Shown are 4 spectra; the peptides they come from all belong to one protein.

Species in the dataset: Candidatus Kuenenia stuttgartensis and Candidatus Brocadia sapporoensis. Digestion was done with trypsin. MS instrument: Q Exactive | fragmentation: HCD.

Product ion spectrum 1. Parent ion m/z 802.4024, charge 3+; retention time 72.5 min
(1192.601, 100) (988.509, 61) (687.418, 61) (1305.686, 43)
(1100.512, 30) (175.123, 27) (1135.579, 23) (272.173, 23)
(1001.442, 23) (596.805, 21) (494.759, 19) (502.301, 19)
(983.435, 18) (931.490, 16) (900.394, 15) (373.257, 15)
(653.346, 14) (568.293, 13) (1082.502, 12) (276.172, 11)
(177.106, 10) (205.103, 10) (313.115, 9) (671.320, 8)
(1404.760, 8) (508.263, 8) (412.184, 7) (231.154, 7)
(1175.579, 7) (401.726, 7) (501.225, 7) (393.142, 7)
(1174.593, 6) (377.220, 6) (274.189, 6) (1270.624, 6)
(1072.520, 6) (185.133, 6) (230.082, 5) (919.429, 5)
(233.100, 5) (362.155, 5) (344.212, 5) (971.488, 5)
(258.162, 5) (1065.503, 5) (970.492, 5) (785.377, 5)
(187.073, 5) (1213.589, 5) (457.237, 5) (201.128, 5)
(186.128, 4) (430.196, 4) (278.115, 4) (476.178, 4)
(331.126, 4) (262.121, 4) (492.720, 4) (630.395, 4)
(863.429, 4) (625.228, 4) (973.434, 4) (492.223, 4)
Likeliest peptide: KFTMYNDTVIGFGEDGKEVVR
Confidence: 99%
Close rivals: none
Annotated peaks: y2 (274.19), y3 (373.26), y4 (502.30), y5 (630.40), y6 (687.42), y6++ (344.21), y7++ (401.73), y8 (931.49), y9 (988.51), y9++ (494.76), y10 (1135.58), y10++ (568.29), y11 (1192.60), y11++ (596.81), y12 (1305.69), y12++ (653.35), y13 (1404.76), b2 (276.17), b3 (377.22), b4 (508.26), b5 (671.32), b7 (900.39), b8 (1001.44), b8++ (501.23), b9 (1100.51), b10 (1213.59), b11 (1270.62), y9-H2O (970.49), y9-NH3 (971.49), y11-H2O (1174.59), y11-NH3 (1175.58), b2-H2O (258.16), b8-H2O (983.44), b8-H2O++ (492.22), b9-H2O (1082.50), a9 (1072.52), int(GE) (187.07), int(GFG) (262.12), int(YN) (278.12), int(NDT-H2O) (313.12), int(NDT) (331.13), int(YND) (393.14), int(NDTV) (430.20), b8-H2O++ 13C (492.72)

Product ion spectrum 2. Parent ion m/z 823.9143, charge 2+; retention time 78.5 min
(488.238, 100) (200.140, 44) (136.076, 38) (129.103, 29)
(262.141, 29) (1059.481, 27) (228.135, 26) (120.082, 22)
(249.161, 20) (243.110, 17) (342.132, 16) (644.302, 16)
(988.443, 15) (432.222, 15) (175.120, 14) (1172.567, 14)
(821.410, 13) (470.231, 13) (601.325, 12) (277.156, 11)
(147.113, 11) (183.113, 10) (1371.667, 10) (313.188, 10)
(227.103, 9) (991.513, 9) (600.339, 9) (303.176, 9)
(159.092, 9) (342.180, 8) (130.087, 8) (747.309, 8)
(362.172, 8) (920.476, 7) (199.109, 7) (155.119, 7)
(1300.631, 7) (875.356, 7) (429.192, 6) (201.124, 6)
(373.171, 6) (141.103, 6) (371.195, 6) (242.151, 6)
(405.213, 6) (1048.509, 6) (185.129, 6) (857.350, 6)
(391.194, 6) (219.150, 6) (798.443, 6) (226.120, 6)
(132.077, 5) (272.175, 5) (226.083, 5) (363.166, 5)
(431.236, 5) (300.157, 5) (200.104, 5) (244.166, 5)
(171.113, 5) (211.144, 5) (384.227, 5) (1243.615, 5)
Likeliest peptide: NINQWAVGYIPEDK
Confidence: 99%
Close rivals: none
Annotated peaks: y1 (147.11), y2 (262.14), y4 (488.24), y5 (601.33), y7 (821.41), y8 (920.48), y9 (991.51), b2 (228.14), b3 (342.18), y1-H2O (129.10), y1-NH3 (130.09), y3-H2O (373.17), a2 (200.14), int(AV) (171.11), int(PE-CO) (199.11), int(IP) (211.14), int(PE) (227.10), int(NQ) (243.11), int(YI-CO) (249.16), int(YI) (277.16), int(PED) (342.13), int(NQW) (429.19), immonium Y (136.08), immonium W (159.09)

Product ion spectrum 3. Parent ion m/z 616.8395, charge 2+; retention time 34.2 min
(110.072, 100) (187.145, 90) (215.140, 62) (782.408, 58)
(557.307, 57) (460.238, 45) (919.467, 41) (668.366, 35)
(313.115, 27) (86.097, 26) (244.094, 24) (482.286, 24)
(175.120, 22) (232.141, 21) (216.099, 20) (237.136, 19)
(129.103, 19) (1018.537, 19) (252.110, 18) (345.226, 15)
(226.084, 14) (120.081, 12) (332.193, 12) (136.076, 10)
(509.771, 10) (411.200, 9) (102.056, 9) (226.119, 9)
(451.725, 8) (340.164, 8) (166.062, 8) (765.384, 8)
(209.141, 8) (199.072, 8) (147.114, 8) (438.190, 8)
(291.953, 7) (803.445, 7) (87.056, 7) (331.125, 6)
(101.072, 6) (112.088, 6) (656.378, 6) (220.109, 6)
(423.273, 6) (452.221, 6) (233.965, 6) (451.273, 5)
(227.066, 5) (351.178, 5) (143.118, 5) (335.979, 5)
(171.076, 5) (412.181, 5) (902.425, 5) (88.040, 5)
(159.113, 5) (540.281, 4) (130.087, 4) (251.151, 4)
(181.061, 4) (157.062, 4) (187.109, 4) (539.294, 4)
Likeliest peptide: TLVHNWHLGR
Confidence: 99%
Close rivals: none
Annotated peaks: y1 (175.12), y2 (232.14), y3 (345.23), y4 (482.29), y5 (668.37), y6 (782.41), y7 (919.47), y7++ (460.24), y8 (1018.54), y8++ (509.77), b2 (215.14), b4 (451.27), y6-NH3 (765.38), y7-NH3++ (451.73), a2 (187.15), a4 (423.27), int(VH-CO) (209.14), int(VH) (237.14), int(HL) (251.15), int(HN) (252.11), int(VHN) (351.18), int(HNW) (438.19), immonium L/I (86.10), immonium N (87.06), immonium H (110.07), immonium R-NH3 (112.09)

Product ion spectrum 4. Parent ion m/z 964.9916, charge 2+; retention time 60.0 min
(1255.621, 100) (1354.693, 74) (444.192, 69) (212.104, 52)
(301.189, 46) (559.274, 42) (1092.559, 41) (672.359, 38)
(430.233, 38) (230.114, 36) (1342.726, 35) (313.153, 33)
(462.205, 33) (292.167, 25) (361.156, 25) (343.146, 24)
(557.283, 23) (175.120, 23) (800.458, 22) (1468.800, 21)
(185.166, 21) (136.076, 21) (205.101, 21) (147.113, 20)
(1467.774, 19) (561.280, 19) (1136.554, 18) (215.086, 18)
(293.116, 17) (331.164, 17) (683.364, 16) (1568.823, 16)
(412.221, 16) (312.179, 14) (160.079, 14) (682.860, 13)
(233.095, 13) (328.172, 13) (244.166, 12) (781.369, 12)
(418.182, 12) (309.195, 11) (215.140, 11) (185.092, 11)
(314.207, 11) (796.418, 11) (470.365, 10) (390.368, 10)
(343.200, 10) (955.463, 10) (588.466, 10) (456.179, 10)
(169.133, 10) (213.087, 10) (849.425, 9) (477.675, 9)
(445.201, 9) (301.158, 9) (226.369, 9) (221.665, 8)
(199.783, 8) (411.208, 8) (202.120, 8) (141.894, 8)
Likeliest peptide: MTQTIVYEYKIEEGPK
Confidence: 99%
Close rivals: none
Annotated peaks: y1 (147.11), y2 (244.17), y3 (301.19), y4 (430.23), y5 (559.27), y6 (672.36), y7 (800.46), y9 (1092.56), y10 (1255.62), y11 (1354.69), y12 (1467.77), y13 (1568.82), b2 (233.10), b3 (361.16), b4 (462.21), y4-H2O (412.22), b2-H2O (215.09), b3-H2O (343.15), b4-H2O (444.19), b5-H2O (557.28), a2 (205.10), int(TQ-CO) (202.12), int(TQ-H2O) (212.10), int(TI) (215.14), int(TQ) (230.11), int(YK) (292.17), int(YE) (293.12), int(TQT-H2O) (313.15), int(TIV) (314.21), int(TQT) (331.16), int(QTI) (343.20), int(YEY) (456.18), immonium Y (136.08)

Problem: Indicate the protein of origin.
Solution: Nitrite oxidoreductase subunit B (narH, Q1PZD5, Kuenenia stuttgartiensis).

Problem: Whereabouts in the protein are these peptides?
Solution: TLVHNWHLGR (2-11), NINQWAVGYIPEDK (124-137), MTQTIVYEYKIEEGPK (347-362), KFTMYNDTVIGFGEDGKEVVR (372-392).

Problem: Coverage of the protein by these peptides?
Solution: Together they cover 61 out of 410 residues (15%).